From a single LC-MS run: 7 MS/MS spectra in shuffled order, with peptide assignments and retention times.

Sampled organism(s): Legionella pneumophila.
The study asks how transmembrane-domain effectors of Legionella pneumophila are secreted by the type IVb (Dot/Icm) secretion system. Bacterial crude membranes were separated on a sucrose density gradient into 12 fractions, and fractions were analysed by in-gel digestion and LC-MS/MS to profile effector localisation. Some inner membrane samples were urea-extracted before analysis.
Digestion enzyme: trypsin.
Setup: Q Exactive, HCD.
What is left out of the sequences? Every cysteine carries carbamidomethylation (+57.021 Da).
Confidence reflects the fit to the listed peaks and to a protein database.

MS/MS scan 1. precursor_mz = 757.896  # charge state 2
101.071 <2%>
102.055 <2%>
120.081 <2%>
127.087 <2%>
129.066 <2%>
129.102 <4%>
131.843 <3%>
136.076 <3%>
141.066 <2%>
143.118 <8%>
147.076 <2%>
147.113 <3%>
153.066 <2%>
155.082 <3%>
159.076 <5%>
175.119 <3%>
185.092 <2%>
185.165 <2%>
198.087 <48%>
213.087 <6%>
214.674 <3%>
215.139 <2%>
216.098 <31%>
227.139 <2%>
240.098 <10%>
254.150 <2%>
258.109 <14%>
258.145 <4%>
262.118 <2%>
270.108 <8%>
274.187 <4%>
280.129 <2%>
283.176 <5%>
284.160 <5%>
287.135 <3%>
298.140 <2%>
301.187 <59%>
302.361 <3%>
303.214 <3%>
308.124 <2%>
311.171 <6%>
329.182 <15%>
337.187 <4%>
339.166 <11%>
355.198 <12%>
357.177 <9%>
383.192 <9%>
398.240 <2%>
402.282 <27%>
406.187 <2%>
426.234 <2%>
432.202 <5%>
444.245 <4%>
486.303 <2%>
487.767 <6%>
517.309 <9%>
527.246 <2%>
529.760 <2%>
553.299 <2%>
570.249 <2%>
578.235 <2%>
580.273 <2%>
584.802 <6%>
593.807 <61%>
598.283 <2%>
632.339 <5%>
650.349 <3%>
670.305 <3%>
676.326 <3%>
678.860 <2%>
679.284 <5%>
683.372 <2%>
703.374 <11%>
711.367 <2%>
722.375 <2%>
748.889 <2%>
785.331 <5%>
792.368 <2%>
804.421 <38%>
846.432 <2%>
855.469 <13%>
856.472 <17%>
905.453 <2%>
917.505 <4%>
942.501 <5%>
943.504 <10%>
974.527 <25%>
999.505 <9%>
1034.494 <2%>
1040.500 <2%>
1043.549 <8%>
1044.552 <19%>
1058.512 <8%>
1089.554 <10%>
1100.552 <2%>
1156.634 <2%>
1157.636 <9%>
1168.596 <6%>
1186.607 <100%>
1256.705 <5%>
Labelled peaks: 129.10 [y(1)-H2O] | 141.07 [b(2)-H2O] | 147.11 [y(1)] | 159.08 [b(2)] | 185.09 [int PD-CO] | 198.09 [b(3)-H2O] | 213.09 [int PD] | 215.14 [int IT] | 216.10 [b(3)] | 258.15 [int SGL] | 270.11 [int PDG] | 301.19 [a(4)] | 303.21 [y(2)] | 311.17 [b(4)-H2O] | 329.18 [b(4)] | 355.20 [int SGLP] | 383.19 [int GLPD] | 398.24 [a(5)] | 402.28 [y(3)] | 426.23 [b(5)] | 487.77 [y(9)²⁺] | 517.31 [y(4)] | 580.27 [b(7)-H2O] | 584.80 [y(11)-H2O²⁺] | 593.81 [y(11)²⁺] | 598.28 [b(7)] | 632.34 [y(5)] | 650.35 [y(12)²⁺] | 676.33 [b(14)-NH3²⁺] | 678.86 [y(13)²⁺] | 683.37 [a(8)] | 703.37 [y(6)] | 711.37 [b(8)] | 722.38 [y(14)²⁺] | 748.89 [prec-H2O²⁺] | 804.42 [y(7)] | 917.51 [y(8)] | 974.53 [y(9)] | 1089.55 [y(10)] | 1168.60 [y(11)-H2O] | 1186.61 [y(11)]
Best hit: ASGLPDGITADDVRK (firm)
Eluted at 21.2 min

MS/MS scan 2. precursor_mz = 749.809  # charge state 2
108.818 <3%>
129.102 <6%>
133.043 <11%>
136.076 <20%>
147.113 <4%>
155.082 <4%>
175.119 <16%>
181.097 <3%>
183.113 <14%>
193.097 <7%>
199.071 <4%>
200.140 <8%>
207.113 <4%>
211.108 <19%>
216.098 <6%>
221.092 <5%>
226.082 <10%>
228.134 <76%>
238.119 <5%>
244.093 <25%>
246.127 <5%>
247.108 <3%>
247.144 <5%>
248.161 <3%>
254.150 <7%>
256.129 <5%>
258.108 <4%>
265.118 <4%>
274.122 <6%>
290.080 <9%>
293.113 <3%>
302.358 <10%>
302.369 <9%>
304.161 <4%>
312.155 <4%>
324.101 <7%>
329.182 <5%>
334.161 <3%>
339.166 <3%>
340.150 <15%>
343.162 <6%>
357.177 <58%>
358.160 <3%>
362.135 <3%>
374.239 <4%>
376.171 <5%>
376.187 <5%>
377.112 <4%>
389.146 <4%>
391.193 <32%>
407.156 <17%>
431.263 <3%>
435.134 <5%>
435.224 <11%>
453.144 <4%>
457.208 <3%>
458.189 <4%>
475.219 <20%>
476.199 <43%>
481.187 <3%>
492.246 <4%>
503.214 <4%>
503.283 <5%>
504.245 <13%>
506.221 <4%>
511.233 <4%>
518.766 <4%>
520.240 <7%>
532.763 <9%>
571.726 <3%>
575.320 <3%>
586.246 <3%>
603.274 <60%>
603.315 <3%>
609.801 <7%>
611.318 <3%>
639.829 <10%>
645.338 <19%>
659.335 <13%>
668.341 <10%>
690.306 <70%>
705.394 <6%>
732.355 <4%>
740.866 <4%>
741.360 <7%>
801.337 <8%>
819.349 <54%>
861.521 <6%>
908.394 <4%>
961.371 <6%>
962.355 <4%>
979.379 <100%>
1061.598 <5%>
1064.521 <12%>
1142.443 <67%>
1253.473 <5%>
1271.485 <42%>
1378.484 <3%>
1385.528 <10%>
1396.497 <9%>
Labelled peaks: 133.04 [imm. C(cam)] | 136.08 [imm. Y] | 175.12 [y(1)] | 200.14 [a(2)] | 211.11 [b(2)-NH3] | 216.10 [int NE-CO] | 226.08 [int NE-H2O] | 228.13 [b(2)] | 244.09 [int NE] | 265.12 [int EY-CO] | 290.08 [int CE] | 293.11 [int EY] | 304.16 [y(2)] | 324.10 [int YC] | 329.18 [a(3)] | 339.17 [b(3)-H2O] | 340.15 [b(3)-NH3] | 357.18 [b(3)] | 377.11 [int CES] | 389.15 [int NEY-H2O] | 391.19 [y(3)] | 407.16 [int NEY] | 435.13 [int EYC-H2O] | 453.14 [int EYC] | 481.19 [y(8)-H2O²⁺] | 492.25 [a(4)] | 503.21 [b(4)-NH3] | 506.22 [y(4)] | 520.24 [b(4)] | 571.73 [y(9)²⁺] | 586.25 [y(5)-NH3] | 603.27 [y(5)] | 690.31 [y(6)] | 801.34 [y(7)-H2O] | 819.35 [y(7)] | 961.37 [y(8)-H2O] | 962.36 [y(8)-NH3] | 979.38 [y(8)] | 1142.44 [y(9)] | 1253.47 [y(10)-H2O] | 1271.49 [y(10)] | 1385.53 [y(11)]
Best hit: INEYCESPDSER (firm)
Eluted at 13.0 min

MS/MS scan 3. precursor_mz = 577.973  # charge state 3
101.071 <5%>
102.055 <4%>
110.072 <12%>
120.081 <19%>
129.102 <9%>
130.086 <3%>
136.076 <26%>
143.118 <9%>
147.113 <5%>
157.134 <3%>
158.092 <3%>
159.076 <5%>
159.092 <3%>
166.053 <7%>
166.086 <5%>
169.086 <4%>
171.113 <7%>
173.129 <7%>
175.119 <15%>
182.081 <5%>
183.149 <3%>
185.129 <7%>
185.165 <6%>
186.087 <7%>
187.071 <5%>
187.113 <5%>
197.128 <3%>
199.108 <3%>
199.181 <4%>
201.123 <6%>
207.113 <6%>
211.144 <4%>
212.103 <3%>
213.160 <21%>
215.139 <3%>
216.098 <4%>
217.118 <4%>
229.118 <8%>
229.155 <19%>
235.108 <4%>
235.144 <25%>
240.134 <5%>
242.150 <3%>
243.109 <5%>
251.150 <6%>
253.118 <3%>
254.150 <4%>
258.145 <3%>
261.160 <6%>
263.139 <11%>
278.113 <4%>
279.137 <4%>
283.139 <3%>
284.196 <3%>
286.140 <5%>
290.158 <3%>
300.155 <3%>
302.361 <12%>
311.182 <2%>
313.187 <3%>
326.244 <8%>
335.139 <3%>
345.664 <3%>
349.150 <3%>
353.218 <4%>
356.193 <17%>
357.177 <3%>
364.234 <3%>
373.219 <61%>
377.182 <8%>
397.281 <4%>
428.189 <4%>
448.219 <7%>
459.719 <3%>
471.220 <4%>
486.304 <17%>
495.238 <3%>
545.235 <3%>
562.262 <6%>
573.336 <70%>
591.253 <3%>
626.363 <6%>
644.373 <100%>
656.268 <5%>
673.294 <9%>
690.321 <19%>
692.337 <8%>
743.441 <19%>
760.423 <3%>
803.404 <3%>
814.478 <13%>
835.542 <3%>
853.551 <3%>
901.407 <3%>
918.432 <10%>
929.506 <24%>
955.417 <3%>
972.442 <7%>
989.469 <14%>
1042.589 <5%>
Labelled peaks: 101.07 [imm. Q] | 136.08 [imm. Y] | 143.12 [int AV-CO] | 158.09 [y(1)-NH3] | 159.08 [int AS] | 171.11 [int AV] | 173.13 [int SL-CO] | 175.12 [y(1)] | 183.15 [int LP-CO] | 186.09 [int NA] | 187.07 [int DA] | 187.11 [y(3)²⁺] | 199.11 [int PT] | 201.12 [int SL] | 211.14 [int LP] | 229.12 [int ID] | 235.14 [a(2)] | 240.13 [int VAS-H2O] | 242.15 [int QI] | 243.11 [int NQ] | 258.15 [int VAS] | 263.14 [b(2)] | 278.11 [int YN] | 286.14 [int DAV] | 300.16 [int IDA] | 349.15 [int YNA] | 356.19 [y(3)-NH3] | 357.18 [int QID] | 373.22 [y(3)] | 377.18 [b(3)] | 428.19 [int NANQ] | 448.22 [b(4)] | 471.22 [int NQID] | 486.30 [y(4)] | 545.24 [b(5)-NH3] | 562.26 [b(5)] | 573.34 [y(5)] | 626.36 [y(6)-H2O] | 644.37 [y(6)] | 673.29 [b(6)-NH3] | 690.32 [b(6)] | 743.44 [y(7)] | 803.40 [b(7)] | 814.48 [y(8)] | 901.41 [b(8)-NH3] | 918.43 [b(8)] | 929.51 [y(9)] | 972.44 [b(9)-NH3] | 989.47 [b(9)] | 1042.59 [y(10)]
Best hit: VYNANQIDAVASLPTR (firm)
Eluted at 31.2 min

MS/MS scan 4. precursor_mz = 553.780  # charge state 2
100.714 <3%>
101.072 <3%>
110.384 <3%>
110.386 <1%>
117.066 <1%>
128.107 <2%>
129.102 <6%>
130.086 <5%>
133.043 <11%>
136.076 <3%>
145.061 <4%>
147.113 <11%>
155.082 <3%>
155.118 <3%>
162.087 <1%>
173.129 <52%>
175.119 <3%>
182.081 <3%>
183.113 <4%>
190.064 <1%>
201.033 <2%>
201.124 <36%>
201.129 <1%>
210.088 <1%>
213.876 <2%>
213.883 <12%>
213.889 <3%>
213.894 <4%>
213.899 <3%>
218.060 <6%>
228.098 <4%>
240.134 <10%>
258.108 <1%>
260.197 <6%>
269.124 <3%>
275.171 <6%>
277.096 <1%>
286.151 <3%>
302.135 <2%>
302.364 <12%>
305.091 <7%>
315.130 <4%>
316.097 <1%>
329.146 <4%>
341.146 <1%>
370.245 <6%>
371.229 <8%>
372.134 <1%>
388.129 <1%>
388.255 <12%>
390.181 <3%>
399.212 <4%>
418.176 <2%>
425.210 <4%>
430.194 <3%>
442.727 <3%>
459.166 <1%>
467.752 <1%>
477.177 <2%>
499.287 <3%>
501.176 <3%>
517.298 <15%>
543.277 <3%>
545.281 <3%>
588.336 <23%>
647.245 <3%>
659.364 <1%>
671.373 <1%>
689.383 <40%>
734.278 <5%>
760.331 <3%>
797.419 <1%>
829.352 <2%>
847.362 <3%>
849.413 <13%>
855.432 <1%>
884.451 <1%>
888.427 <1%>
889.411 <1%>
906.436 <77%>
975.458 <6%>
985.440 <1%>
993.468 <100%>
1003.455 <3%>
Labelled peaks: 101.07 [imm. Q] | 117.07 [int SG-CO] | 129.10 [y(1)-H2O] | 130.09 [y(1)-NH3] | 133.04 [imm. C(cam)] | 145.06 [int SG] | 147.11 [y(1)] | 173.13 [a(2)] | 183.11 [b(2)-H2O] | 190.06 [int GC-CO] | 201.12 [b(2)] | 218.06 [int GC] | 240.13 [b(3)-H2O] | 258.11 [int EQ] | 260.20 [y(2)] | 302.14 [int TAE] | 305.09 [int SGC] | 329.15 [int AEQ] | 370.25 [y(3)-H2O] | 371.23 [y(3)-NH3] | 388.26 [y(3)] | 390.18 [a(4)] | 418.18 [b(4)] | 425.21 [y(7)²⁺] | 430.19 [int TAEQ] | 499.29 [y(4)-H2O] | 517.30 [y(4)] | 588.34 [y(5)] | 671.37 [y(6)-H2O] | 689.38 [y(6)] | 829.35 [b(8)-H2O] | 847.36 [b(8)] | 849.41 [y(7)] | 888.43 [y(8)-H2O] | 889.41 [y(8)-NH3] | 906.44 [y(8)] | 975.46 [y(9)-H2O] | 993.47 [y(9)]
Best hit: ISGCTAEQLK (firm)
Eluted at 13.3 min

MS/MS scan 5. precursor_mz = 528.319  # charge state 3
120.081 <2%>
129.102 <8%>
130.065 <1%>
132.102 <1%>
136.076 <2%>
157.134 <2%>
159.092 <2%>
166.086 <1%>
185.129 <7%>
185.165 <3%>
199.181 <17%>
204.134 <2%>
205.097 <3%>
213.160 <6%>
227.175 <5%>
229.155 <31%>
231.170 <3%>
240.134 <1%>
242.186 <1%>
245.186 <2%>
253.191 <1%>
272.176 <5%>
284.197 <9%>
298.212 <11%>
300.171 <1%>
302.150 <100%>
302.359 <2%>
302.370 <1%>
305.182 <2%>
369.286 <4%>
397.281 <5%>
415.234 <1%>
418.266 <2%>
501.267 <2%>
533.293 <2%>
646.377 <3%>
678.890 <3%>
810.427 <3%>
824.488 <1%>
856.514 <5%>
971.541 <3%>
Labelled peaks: 129.10 [y(1)-H2O] | 199.18 [a(2)] | 204.13 [y(2)] | 227.18 [b(2)] | 284.20 [b(3)] | 305.18 [y(3)] | 418.27 [y(4)] | 533.29 [y(5)] | 646.38 [y(6)] | 678.89 [y(13)²⁺] | 824.49 [b(8)] | 856.51 [y(8)] | 971.54 [y(9)]
Best hit: LIGSLKDPLLDLTGK (firm)
Eluted at 41.7 min

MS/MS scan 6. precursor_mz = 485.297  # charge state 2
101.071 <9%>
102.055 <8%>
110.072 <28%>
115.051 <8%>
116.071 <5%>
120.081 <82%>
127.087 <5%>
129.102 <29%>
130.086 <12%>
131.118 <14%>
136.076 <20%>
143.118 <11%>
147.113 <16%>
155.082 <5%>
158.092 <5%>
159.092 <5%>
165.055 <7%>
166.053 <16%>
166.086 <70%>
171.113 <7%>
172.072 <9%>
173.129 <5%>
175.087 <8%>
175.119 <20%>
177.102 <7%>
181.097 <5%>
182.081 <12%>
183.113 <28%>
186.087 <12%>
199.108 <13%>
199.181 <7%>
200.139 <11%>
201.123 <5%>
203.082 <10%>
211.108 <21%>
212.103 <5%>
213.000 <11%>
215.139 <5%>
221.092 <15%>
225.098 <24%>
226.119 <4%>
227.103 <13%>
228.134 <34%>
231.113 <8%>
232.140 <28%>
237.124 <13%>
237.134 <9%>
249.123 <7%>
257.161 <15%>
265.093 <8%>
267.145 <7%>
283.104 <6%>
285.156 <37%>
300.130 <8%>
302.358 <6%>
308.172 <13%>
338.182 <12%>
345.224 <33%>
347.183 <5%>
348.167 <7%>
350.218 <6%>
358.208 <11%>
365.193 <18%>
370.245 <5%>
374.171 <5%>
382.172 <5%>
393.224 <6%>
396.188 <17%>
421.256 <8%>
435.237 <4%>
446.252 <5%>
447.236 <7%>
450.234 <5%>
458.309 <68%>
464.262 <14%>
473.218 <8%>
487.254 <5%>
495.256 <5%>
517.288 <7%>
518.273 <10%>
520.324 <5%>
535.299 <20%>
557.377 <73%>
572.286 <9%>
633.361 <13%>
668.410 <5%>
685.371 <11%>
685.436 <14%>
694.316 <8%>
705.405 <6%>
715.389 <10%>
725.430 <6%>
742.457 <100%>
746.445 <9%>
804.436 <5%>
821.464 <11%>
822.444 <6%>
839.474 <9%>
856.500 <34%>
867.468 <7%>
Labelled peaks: 101.07 [imm. Q] | 158.09 [y(1)-NH3] | 175.12 [y(1)] | 200.14 [a(2)] | 211.11 [b(2)-NH3] | 228.13 [b(2)] | 232.14 [y(2)] | 257.16 [a(3)] | 267.15 [b(3)-H2O] | 285.16 [b(3)] | 300.13 [int NGQ] | 345.22 [y(3)] | 396.19 [b(4)-NH3] | 458.31 [y(4)] | 495.26 [b(5)-NH3] | 557.38 [y(5)] | 668.41 [y(6)-NH3] | 685.44 [y(6)] | 725.43 [y(7)-NH3] | 742.46 [y(7)] | 839.47 [y(8)-NH3] | 856.50 [y(8)]
Best hit: LNGQVLLGR (firm)
Eluted at 23.9 min

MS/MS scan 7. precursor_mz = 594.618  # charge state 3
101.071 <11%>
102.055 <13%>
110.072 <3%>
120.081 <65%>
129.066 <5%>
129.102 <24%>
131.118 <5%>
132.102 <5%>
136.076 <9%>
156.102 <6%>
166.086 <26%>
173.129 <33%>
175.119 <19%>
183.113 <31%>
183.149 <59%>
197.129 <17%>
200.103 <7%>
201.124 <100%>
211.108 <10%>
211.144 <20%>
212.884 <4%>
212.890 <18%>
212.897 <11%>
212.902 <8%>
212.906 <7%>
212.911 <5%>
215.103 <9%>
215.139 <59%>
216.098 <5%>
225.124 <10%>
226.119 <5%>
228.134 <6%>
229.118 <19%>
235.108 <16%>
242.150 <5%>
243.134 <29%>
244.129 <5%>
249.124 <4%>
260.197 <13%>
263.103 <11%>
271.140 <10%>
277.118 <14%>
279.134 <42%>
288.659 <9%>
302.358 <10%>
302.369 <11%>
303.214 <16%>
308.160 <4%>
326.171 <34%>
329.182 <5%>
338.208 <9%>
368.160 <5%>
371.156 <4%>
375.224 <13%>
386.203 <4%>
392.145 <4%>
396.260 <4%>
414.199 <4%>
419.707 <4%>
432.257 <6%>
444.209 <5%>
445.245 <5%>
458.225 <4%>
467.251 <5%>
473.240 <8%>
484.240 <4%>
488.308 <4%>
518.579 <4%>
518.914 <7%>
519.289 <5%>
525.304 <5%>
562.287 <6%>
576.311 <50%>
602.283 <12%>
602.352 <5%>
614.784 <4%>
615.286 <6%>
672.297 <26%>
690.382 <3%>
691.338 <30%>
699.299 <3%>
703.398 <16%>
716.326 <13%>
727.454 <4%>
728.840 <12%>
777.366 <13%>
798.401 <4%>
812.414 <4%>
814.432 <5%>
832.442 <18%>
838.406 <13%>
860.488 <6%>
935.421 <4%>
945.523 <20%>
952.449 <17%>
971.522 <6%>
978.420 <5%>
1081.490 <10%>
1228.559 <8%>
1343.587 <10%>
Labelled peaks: 102.06 [a(1)] | 120.08 [imm. F] | 175.12 [y(1)] | 201.12 [a(2)] | 211.11 [b(2)-H2O] | 229.12 [b(2)] | 288.66 [y(5)²⁺] | 303.21 [y(2)] | 308.16 [b(3)-H2O] | 326.17 [b(3)] | 392.15 [int DFE] | 419.71 [y(7)²⁺] | 432.26 [y(3)] | 473.24 [int PLDF] | 518.58 [y(13)³⁺] | 518.91 [y(13)³⁺ 13C] | 519.29 [y(4)] | 576.31 [y(5)] | 602.28 [int PLDFE] | 614.78 [y(10)²⁺] | 615.29 [y(10)²⁺ 13C] | 672.30 [y(11)²⁺] | 691.34 [y(6)] | 716.33 [int PLDFEN] | 728.84 [y(12)²⁺] | 777.37 [y(13)²⁺] | 838.41 [y(7)] | 935.42 [y(8)-NH3] | 952.45 [y(8)] | 1081.49 [y(9)] | 1228.56 [y(10)] | 1343.59 [y(11)]
Best hit: EVPLDFENFDGSEKR (firm)
Eluted at 32.9 min